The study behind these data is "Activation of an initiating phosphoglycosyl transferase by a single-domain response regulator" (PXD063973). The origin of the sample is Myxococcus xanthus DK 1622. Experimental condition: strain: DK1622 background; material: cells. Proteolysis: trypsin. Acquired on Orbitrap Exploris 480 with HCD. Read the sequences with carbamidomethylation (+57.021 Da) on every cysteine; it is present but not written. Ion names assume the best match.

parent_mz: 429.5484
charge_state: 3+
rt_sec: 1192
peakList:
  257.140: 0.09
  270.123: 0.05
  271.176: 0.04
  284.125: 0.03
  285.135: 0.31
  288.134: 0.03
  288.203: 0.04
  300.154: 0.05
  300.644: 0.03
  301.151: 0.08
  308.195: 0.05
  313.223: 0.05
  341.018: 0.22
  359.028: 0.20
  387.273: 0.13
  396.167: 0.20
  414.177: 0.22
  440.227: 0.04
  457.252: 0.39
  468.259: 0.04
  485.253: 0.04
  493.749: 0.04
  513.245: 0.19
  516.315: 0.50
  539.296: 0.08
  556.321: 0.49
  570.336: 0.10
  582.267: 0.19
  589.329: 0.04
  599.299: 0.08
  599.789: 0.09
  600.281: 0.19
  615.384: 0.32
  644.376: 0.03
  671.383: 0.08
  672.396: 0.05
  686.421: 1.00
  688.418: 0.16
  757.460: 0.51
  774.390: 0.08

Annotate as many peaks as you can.
y3 +PNA = 301.151 | y4 +R = 457.252 | y5 +V = 556.321 | y7 +SM = 774.390 | b2 +HF = 285.135 | b3 +E = 414.177 | b4 +V = 513.245 | b5 +S = 600.281 | b5++ = 300.644 | b8++ +MVR = 493.749 | b10++ +PN = 599.299 | y3-NH3 = 284.125 | y4-NH3 = 440.227 | y5-NH3 = 539.296 | b3-H2O = 396.167 | b5-H2O = 582.267 | a2 = 257.140 | a4 = 485.253

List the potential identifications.
HFEVSMVRPNA 0.99
Likely interfering peptide: VAAVEVLR (2+), giving y2 = 288.203 | y3 = 387.273 | y4 = 516.315 | y5 = 615.384 | y6 = 686.421 | y7 = 757.460